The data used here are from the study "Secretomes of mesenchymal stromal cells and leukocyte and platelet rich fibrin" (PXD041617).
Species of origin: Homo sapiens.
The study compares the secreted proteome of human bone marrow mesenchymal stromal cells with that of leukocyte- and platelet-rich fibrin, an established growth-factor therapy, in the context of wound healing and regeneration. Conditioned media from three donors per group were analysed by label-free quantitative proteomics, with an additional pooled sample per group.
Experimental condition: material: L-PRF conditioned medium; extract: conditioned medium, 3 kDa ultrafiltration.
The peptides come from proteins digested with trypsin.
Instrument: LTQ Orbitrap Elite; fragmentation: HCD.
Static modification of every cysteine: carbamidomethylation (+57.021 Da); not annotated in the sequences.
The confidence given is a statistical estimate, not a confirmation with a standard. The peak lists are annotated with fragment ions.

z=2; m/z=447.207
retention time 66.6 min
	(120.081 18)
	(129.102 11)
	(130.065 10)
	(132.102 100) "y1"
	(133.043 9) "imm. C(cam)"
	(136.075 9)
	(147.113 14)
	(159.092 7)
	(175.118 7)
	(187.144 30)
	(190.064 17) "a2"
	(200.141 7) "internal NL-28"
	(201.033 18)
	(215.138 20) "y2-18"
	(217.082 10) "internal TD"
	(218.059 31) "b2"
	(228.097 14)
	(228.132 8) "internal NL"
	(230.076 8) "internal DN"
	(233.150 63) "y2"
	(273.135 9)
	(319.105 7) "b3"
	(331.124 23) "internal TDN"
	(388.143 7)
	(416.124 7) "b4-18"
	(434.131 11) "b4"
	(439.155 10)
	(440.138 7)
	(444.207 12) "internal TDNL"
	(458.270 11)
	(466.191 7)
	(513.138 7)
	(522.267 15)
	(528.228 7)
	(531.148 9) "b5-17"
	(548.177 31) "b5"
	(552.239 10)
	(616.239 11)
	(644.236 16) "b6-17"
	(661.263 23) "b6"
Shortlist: {"GCTDNLTL": "99%"}
Mods: only the fixed ones
Molecular formula: C35H60N10O15S
Theoretical neutral mass: 892.3960 Da
Bond coverage: 6 of 7
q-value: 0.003
Source protein: PDZ and LIM domain protein 1 (PDLIM1, O00151)
Location: 72-79
Neutral mass: 892.399 Da
Cleavage: one end was not made by the enzyme